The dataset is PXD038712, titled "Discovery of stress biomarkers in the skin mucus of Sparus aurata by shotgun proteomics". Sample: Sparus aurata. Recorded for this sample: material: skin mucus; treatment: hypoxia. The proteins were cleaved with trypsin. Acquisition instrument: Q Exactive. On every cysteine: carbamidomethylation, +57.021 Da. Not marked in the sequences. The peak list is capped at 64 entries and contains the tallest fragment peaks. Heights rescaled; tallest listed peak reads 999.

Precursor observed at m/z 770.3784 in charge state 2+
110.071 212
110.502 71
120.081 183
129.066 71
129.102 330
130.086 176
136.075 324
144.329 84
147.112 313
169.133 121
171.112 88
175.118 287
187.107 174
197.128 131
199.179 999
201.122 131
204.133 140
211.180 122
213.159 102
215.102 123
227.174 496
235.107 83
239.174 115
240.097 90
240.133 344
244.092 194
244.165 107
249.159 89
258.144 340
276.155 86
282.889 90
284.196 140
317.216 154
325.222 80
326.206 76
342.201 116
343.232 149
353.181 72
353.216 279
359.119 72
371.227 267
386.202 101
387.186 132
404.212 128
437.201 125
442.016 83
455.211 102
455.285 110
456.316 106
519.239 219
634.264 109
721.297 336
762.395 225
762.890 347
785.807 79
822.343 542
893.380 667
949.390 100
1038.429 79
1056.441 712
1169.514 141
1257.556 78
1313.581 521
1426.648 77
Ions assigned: 147.112: y1 | 276.155: y2 | 404.212: y3 | 519.239: y4 | 634.264: y5 | 721.297: y6 | 822.343: y7 | 893.380: y8 | 1056.441: y9 | 1313.581: y12 | 227.174: b2 | 284.196: b3 | 371.227: b4 | 129.102: y1-H2O | 130.086: y1-NH3 | 258.144: y2-H2O | 386.202: y3-H2O | 387.186: y3-NH3 | 1038.429: y9-H2O | 353.216: b4-H2O | 199.179: a2 | 343.232: a4 | 171.112: internal-LG | 201.122: internal-SL | 235.107: internal-YA | 244.092: internal-DQ | 359.119: internal-DDQ | 136.075: imm Y
Possible peptides:
1) ILGSLYATSDDQEK: almost certain
Modifications: none
Calculated mass: 1538.7464 Da
Mass error: -2.7 ppm
Bonds covered: 12 of 13
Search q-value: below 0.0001
Precursor neutral mass: 1538.742 Da
Order not fixed by the main ion series: none